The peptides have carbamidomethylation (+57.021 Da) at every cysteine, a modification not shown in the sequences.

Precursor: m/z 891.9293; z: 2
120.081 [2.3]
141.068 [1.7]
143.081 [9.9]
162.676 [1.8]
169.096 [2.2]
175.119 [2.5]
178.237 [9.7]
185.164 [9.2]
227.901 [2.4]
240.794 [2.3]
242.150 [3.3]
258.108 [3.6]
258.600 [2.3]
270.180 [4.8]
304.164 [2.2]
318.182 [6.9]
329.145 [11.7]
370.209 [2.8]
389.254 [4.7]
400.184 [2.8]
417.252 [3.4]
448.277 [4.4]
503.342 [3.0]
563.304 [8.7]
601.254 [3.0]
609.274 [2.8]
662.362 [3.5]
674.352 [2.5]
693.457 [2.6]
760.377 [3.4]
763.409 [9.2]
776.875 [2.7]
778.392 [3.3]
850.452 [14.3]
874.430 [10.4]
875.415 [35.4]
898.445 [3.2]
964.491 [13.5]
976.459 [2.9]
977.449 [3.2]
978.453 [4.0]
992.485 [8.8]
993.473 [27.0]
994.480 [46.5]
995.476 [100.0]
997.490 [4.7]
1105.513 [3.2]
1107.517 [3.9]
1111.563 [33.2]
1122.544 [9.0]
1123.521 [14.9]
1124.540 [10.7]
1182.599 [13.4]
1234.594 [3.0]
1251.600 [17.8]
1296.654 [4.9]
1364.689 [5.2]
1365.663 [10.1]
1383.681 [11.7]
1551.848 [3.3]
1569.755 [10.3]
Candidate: AAADASNAFNSTVDSTLK, probability 0.99
Elemental formula: C74H119N21O30
Error: +0.5 ppm
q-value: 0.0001
Species: Trichoplusia ni
Precursor neutral mass: 1781.844 Da
Order not shown by the fragments: S15-K18
Interpreted peaks: 120.081 is imm. F; 143.081 is b2; 258.108 is int(AAD); 329.145 is b4; 400.184 is b5; 448.277 is y4; 563.304 is y5; 601.254 is b7; 662.362 is y6; 763.409 is y7; 776.875 is y15-17^2; 850.452 is y8; 964.491 is y9; 1111.563 is y10; 1182.599 is y11; 1296.654 is y12; 1365.663 is y13-18; 1383.681 is y13; 1569.755 is y15

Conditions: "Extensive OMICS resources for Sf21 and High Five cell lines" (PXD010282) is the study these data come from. The study's record names Spodoptera frugiperda and Trichoplusia ni. Conditions of this sample: strain: High Five; material: cells; extract: tryptic peptides, high pH reversed-phase prefractionated; method: MaxQuant Andromeda peak list, HCD FTMS. The enzyme used for digestion was trypsin. Multiply charged fragments may be listed at their singly charged m/z, since the data were charge-deconvoluted.